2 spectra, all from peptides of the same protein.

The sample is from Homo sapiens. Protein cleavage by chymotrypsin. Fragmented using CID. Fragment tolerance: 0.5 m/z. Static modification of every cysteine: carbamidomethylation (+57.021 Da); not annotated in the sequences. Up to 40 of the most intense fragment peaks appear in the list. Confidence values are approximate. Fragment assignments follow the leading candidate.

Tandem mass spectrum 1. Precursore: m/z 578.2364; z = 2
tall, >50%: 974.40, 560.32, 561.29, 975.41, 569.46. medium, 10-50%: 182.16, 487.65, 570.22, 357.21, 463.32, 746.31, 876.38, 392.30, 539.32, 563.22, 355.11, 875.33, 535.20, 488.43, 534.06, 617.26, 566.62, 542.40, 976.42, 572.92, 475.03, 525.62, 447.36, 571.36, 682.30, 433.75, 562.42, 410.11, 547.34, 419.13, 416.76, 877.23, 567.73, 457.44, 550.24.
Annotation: 410.11 y3+ +EVY | 539.32 y4+ +E | 617.26 b5+ | 746.31 b6+ +E | 875.33 b7+ +E | 974.40 b8+ +V | 392.30 y3-H2O+ | 182.16 y1+ or b2-H2O+ | 569.46 p-H2O++ | 975.41 b8+ M+1
Best hit: AQCEQEEVY (almost certain, 99%)

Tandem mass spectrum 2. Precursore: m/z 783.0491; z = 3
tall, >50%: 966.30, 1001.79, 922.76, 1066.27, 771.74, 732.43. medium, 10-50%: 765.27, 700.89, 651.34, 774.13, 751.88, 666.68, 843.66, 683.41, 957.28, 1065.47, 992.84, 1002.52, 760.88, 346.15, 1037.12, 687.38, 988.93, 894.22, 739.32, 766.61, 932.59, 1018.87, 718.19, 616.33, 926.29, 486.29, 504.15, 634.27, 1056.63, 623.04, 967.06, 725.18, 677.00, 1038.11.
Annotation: 732.43 y6+ | 926.29 y8+ +PP | 666.68 y11++ +LYE | 751.88 y13++ +GI | 843.66 y15++ +PS | 894.22 y16++ +T | 922.76 y17++ +G | 966.30 y18++ +S | 1001.79 y19++ +A | 1065.47 y21++ +GA | 346.15 b4+ | 504.15 b6+ +AS | 1056.63 y21-H2O++ | 634.27 a8+ | 1037.12 b21++ or y20++
Best hit: GCGAASGTPSGILYEPPAEKEQK (almost certain, 99%)

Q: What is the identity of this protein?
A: CD5 antigen-like (CD5L, O43866).

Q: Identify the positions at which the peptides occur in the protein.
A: GCGAASGTPSGILYEPPAEKEQK (66-88), AQCEQEEVY (104-112).

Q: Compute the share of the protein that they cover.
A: 9%, that is 32 of 347 residues.